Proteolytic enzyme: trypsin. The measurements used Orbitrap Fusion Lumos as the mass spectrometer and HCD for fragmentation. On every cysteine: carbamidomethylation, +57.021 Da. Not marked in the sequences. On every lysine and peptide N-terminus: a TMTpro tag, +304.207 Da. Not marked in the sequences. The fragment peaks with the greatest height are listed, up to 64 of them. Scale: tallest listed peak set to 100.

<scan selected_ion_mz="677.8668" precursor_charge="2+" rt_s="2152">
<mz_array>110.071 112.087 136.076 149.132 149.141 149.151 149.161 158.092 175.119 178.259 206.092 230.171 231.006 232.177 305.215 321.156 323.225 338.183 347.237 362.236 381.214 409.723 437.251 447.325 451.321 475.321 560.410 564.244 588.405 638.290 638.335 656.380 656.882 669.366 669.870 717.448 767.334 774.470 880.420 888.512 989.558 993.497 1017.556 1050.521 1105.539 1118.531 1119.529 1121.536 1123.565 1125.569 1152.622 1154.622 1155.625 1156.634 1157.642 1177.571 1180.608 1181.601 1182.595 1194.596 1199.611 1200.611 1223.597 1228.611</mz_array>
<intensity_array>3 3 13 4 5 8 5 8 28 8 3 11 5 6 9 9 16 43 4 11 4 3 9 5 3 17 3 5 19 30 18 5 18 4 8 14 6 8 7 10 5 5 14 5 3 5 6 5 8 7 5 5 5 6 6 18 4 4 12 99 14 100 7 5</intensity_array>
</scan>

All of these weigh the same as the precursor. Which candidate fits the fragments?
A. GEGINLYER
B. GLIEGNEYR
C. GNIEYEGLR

Choice B (GLIEGNEYR). Totals of matched b and y ions: 5 for A, 14 for B and 4 for C.

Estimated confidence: confident, 99%
Labelled peaks: 112.087 -> immonium R-NH3, 136.076 -> immonium Y, 158.092 -> y1-NH3+, 175.119 -> y1+, 305.215 -> cleaved tag, 321.156 -> y2-NH3+, 338.183 -> y2+, 362.236 -> b1+, 447.325 -> a2+, 475.321 -> b2+, 560.410 -> a3+, 564.244 -> y4-NH3+, 588.405 -> b3+, 638.290 -> y5+, 717.448 -> b4+, 767.334 -> y6+, 774.470 -> b5+, 880.420 -> y7+, 888.512 -> b6+, 989.558 -> a7+, 993.497 -> y8+, 1017.556 -> b7+, 1152.622 -> a8+, 1180.608 -> b8+, 1181.601 -> b8+ isotope